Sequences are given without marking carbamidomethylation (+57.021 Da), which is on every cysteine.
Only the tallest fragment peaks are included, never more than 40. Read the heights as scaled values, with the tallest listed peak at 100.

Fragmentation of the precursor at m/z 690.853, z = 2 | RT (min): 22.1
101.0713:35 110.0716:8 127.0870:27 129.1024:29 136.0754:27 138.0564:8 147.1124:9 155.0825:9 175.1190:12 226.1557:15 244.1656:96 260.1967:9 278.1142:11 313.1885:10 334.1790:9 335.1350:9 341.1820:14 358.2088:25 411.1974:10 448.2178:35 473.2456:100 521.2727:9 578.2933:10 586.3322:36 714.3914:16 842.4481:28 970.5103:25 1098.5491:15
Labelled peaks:
ion	m/z
y1 +R	175.1190
y4 +PSN	473.2456
y5 +L	586.3322
y6 +Q	714.3914
y7 +Q	842.4481
y8 +Q	970.5103
y9 +Q	1098.5491
b2 +GP	155.0825
b4 +QQ	411.1974
a2	127.0870
imm(Q)	101.0713
Peptide: GPQQQQQLPSNR
Confidence: very high, 99%
Mods: none | Backbone bonds with an ion: 8 of 11 | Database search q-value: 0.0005 | Protein: Protein transport protein SEC23 (DPMN_096295, A0A9D4L8G5) | Position in protein: 219-230 | Protein's organism: Dreissena polymorpha | Precursor neutral mass: 1379.691 Da | Order taken from the database: G1-P2, P9-N11

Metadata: The sample derives from Dreissena polymorpha. enzyme=trypsin. Instrument of acquisition: Q Exactive HF.